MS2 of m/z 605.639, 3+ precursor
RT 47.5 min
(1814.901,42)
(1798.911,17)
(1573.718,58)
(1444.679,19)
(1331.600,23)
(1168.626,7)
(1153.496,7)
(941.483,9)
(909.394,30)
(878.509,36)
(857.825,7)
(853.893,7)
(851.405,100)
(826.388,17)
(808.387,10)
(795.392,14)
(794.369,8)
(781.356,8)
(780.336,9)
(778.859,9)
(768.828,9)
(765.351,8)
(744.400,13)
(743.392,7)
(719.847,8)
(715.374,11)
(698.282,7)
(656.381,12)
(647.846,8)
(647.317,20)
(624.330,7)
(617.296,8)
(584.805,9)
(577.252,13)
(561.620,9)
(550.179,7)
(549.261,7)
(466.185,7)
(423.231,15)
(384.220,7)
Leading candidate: IKEIHDGLDFYYSSK
Probability: 0.99
Could also be: none close
Modifications: none
Chemical formula: C84H123N19O26
Calculated mass: 1813.8887 Da
Matched intensity: 50%
Species: Homo sapiens
Marked peaks: 851.41 y14++ | 1573.72 y13 | 1814.90 precursor | 909.39 y7 | 1331.60 y11 | 1444.68 y12 | 826.39 b14-NH3++ | 778.86 y13-NH3++ | 584.81 b10++ | 794.37 y6

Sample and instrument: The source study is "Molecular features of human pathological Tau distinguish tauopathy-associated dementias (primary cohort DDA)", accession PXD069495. The specimen is from Homo sapiens. Sample conditions: material: cerebral cortex; clinical group: chronic traumatic encephalopathy; extract: sarkosyl-insoluble fraction. Protease used: trypsin. What were the spectra measured on? timsTOF Pro.